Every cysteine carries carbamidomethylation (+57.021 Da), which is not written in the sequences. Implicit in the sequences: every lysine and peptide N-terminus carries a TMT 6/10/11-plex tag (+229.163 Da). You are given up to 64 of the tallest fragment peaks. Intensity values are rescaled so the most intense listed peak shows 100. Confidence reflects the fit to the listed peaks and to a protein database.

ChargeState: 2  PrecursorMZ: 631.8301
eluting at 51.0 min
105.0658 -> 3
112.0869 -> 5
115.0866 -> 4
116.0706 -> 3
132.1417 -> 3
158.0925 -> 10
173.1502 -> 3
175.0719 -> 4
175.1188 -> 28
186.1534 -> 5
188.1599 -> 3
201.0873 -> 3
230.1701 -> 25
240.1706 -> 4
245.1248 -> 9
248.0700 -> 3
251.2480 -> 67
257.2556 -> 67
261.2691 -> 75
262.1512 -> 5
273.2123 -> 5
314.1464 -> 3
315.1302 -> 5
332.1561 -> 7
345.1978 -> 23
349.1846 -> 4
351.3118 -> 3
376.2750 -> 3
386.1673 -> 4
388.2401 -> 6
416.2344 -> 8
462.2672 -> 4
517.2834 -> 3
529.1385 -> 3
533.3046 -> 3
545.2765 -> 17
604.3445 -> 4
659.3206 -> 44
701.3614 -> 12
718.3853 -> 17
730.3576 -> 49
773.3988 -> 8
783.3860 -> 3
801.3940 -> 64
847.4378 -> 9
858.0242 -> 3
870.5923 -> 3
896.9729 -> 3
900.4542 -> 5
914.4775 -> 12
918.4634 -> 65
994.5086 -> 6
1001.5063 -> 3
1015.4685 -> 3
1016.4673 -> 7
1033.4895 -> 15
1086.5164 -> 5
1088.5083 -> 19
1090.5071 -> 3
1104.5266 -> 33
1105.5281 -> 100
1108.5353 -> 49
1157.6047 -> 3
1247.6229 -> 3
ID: DAENAALSSR
Chance of being right: 0.99
Modified residues: only the fixed ones; Chemical formula: C48[13C]4H88N15[15N]O20; Monoisotopic mass: 1261.6465 Da; Error: -0.7 ppm; Neutral mass: 1261.646 Da; Stretches of unproven order: none
Labelled peaks: 112.0869 immonium R-NH3, 158.0925 y1-NH3, 175.0719 internal SS, 175.1188 y1, 201.0873 internal AE, 230.1701 intact tag, 245.1248 y2-NH3, 262.1512 y2, 315.1302 internal AEN, 332.1561 y3-NH3, 345.1978 b1, 349.1846 y3, 386.1673 internal AENA, 388.2401 a2, 416.2344 b2, 462.2672 y4, 517.2834 a3, 533.3046 y5, 545.2765 b3, 604.3445 y6, 659.3206 b4, 701.3614 y7-NH3, 718.3853 y7, 730.3576 b5, 773.3988 a6, 783.3860 b6-H2O, 801.3940 b6, 900.4542 y9-H2O, 914.4775 b7, 918.4634 y9, 1001.5063 b8

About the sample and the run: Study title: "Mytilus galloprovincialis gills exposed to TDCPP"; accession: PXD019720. In terms of species, the sample is from Mytilus galloprovincialis. Sample conditions: run type: fraction series; material: gills; mixed conditions: control, solvent control (acetone) and TDCPP 10 µg/L at 7 and 28 days; extract: high pH reversed-phase peptide fraction; fraction: fraction 1. Proteins were proteolysed with trypsin. Analysis was carried out on LTQ Orbitrap Elite.